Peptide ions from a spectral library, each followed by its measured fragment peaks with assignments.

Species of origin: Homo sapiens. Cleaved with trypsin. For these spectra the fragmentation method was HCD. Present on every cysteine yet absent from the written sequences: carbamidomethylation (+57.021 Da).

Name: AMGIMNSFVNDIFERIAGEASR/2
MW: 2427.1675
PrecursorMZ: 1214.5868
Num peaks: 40
175.12 19 y1
260.11 10 b3
274.19 8
333.19 28 y3
345.20 7 a4
373.19 7 b4
519.25 10 y5
590.29 11 y6
624.84 37 y11++
703.37 9 y7
859.48 16 y8
905.96 8 y16++
954.47 5 y17-NH3++
1028.50 5 y18++
1092.57 5
1113.56 10 y20++
1118.55 8 y10-NH3
1135.59 7 y10
1180.51 16 b11
1192.59 6
1197.08 15
1200.08 9
1204.67 8
1205.60 35
1206.09 100 precursor-NH3++
1207.06 16
1231.65 7 y11-NH3
1248.67 51 y11
1460.71 14 y13-NH3
1559.80 9 y14-NH3
1706.87 7 y15-NH3
1907.95 5
1910.94 7
2038.96 6 y18-NH3
2039.99 6
2096.01 18 b19
2156.11 7
2254.06 8 b21
2272.11 8
2273.08 6
Est. probability: 99%

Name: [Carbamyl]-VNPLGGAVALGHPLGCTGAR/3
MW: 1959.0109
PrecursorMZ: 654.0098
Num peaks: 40
143.08 20 b1
175.12 18 y1
183.15 35 int PL-CO
185.16 7
197.13 8
211.14 7 int PL
212.10 20 int NP
214.12 9
215.14 7
249.16 9
257.12 7 b2
325.19 7 int NPL
354.18 7 b3
396.22 7
416.21 8 y8++
527.30 10
553.22 7
557.16 32
568.64 22 y18+++
568.97 26 y18+++ isotope
595.30 22
601.31 7
605.31 17 y12++
605.81 7
621.28 8 y6
718.87 8 y15++
747.38 71 y16++
803.93 23 y17++
831.41 100 y8
852.45 22 y18++
852.96 54
857.37 10
909.48 7 y19++
915.47 11
968.47 17 y9
1025.50 26 y10
1138.59 19 y11
1209.61 19 y12
1598.51 8
1794.29 8
Est. probability: 99%